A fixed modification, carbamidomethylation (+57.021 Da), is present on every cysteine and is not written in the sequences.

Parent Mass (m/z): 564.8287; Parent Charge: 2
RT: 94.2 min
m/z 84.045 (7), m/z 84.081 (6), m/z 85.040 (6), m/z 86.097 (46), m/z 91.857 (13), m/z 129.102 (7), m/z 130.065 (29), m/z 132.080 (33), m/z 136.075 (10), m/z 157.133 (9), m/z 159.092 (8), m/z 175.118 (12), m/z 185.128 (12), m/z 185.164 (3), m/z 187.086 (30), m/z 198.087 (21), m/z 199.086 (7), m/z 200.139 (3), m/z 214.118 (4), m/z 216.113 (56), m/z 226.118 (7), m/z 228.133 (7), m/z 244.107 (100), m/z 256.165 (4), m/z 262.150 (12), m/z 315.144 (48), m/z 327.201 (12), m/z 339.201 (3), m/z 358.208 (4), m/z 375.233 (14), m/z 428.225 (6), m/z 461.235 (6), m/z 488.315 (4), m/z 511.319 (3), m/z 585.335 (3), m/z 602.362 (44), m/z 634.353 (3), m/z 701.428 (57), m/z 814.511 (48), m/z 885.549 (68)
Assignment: GWALVNIISR
Match confidence: 99%
Alternatives: none
Modifications: none | Chemical formula: C52H85N15O13 | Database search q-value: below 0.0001 | Source protein: ER membrane protein complex subunit 2 (EMC2, P47133) | Residues: 243-252 | Neutral mass: 1127.643 Da | Residues whose order the peaks leave open: G1-W2
Marked peaks:
m/z 84.045 (7) [unassigned], m/z 84.081 (6) [unassigned], m/z 85.040 (6) [unassigned], m/z 86.097 (46) [immonium L/I], m/z 91.857 (13) [unassigned], m/z 129.102 (7) [unassigned], m/z 130.065 (29) [unassigned], m/z 132.080 (33) [unassigned], m/z 136.075 (10) [unassigned], m/z 157.133 (9) [internal AL-CO], m/z 159.092 (8) [immonium W], m/z 175.118 (12) [y1], m/z 185.128 (12) [internal AL], m/z 185.164 (3) [unassigned], m/z 187.086 (30) [unassigned], m/z 198.087 (21) [unassigned], m/z 199.086 (7) [unassigned], m/z 200.139 (3) [internal NI-CO], m/z 214.118 (4) [internal VN], m/z 216.113 (56) [a2], m/z 226.118 (7) [unassigned], m/z 228.133 (7) [internal NI], m/z 244.107 (100) [b2], m/z 256.165 (4) [unassigned], m/z 262.150 (12) [y2], m/z 315.144 (48) [b3], m/z 327.201 (12) [internal LVN], m/z 339.201 (3) [unassigned], m/z 358.208 (4) [y3-NH3], m/z 375.233 (14) [y3], m/z 428.225 (6) [b4], m/z 461.235 (6) [unassigned], m/z 488.315 (4) [y4], m/z 511.319 (3) [unassigned], m/z 585.335 (3) [y5-NH3], m/z 602.362 (44) [y5], m/z 634.353 (3) [unassigned], m/z 701.428 (57) [y6], m/z 814.511 (48) [y7], m/z 885.549 (68) [y8]

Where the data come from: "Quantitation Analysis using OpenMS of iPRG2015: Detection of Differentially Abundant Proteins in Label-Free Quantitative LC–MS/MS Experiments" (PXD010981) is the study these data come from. Source organism: Saccharomyces cerevisiae. Sample details: strain: S288c (ATCC 204508); material: tryptic digest of whole cells with spiked-in protein digests; spike-in mixture: sample 1. Proteins were subjected to digestion with trypsin. Acquisition details: instrument Q Exactive, fragmentation HCD.